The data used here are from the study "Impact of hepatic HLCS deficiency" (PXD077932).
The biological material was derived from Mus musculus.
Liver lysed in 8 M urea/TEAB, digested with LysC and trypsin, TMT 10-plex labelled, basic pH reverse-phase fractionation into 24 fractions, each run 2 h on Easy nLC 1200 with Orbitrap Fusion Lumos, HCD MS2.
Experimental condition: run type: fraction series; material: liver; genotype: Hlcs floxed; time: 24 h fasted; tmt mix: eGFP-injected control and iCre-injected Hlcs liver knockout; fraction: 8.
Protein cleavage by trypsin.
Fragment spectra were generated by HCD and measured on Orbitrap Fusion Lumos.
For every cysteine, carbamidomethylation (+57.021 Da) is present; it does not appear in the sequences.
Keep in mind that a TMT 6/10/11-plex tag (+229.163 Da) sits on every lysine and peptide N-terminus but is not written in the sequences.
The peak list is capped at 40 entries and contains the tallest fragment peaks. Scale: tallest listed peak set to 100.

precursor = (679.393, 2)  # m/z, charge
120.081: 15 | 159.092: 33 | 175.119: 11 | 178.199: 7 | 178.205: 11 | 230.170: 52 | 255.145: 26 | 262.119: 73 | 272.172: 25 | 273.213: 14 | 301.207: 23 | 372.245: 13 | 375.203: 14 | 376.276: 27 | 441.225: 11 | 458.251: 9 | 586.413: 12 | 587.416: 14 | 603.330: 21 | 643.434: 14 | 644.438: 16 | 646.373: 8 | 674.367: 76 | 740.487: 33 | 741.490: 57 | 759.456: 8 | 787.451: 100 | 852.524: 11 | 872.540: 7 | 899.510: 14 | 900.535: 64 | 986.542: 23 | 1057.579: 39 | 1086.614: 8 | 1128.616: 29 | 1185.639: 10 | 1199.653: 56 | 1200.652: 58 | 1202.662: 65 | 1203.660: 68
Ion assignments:
  175.119 y(1)+
  272.172 y(2)+
  458.251 y(3)+
  899.510 y(8)+
  986.542 y(9)+
  1057.579 y(10)+
  301.207 b(1)+
  372.245 b(2)+
  603.330 b(5)+
  674.367 b(6)+
  787.451 b(7)+
  900.535 b(8)+
  1086.614 b(9)+
  255.145 y(2)-NH3+
  441.225 y(3)-NH3+
  273.213 a(1)+
  646.373 a(6)+
  759.456 a(7)+
  872.540 a(8)+
  159.092 imm W
  230.170 cleaved tag
Best hit: AASGSALLWPR (confidence 99%)
Calculated mass: 1356.7717 Da; Cleavages seen: 9 of 10; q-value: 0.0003; Protein match: Isoamyl acetate-hydrolyzing esterase 1 homolog (Iah1, Q9DB29); Position in protein: 7-17; Taxon: Mus musculus; Order not fixed by the main ion series: G4-S5